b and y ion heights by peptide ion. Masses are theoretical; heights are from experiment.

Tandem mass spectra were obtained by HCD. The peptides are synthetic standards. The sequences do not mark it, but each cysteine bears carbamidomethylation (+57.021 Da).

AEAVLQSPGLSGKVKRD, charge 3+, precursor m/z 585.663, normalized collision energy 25
134.04 4 y1, 201.09 32 b2,
272.12 38 b3, 371.19 17 b4,
395.23 2 y7 2+, 484.28 7 b5,
528.81 16 y10 2+, 572.33 39 y11 2+,
612.34 2 b6, 636.36 48 y12 2+,
692.90 100 y13 2+, 699.37 2 b7,
742.43 35 y14 2+, 777.95 47 y15 2+,
789.46 1 y7, 842.47 1 y16 2+,
1056.62 4 y10, 1143.65 1 y11

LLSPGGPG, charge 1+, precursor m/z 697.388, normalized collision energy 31
173.09 20 y2, 227.18 4 b2,
230.11 18 y3, 287.14 7 y4,
314.21 3 b3, 384.19 100 y5,
471.22 30 y6, 525.30 5 b6

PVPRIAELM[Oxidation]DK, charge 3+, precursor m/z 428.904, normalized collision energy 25
147.11 2 y1, 197.13 8 b2,
262.14 1 y2, 522.26 1 y4,
544.79 100 y9 2+, 594.33 9 y10 2+

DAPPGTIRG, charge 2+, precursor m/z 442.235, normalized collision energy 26
187.07 2 b2, 284.12 2 b3,
300.68 6 y6 2+, 349.20 100 y7 2+,
503.29 2 y5, 600.35 19 y6,
697.40 6 y7

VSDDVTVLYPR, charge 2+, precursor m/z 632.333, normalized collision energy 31
175.12 11 y1, 187.11 29 b2,
272.17 26 y2, 302.13 7 b3,
417.16 46 b4, 435.24 39 y3,
516.23 8 b5, 548.32 41 y4,
617.28 5 b6, 647.39 34 y5,
748.44 100 y6, 847.50 22 y7,
962.53 17 y8, 1077.56 31 y9,
1164.59 27 y10

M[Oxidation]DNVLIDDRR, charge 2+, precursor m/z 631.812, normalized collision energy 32
175.12 24 y1, 263.07 10 b2,
331.22 59 y2, 337.68 1 y5 2+,
377.11 12 b3, 394.22 6 y6 2+,
443.76 6 y7 2+, 446.25 16 y3,
476.18 21 b4, 500.78 100 y8 2+,
558.29 9 y9 2+, 561.27 9 y4,
589.27 8 b5, 674.36 6 y5,
702.35 3 b6, 787.44 5 y6,
932.40 1 b8, 1088.50 1 b9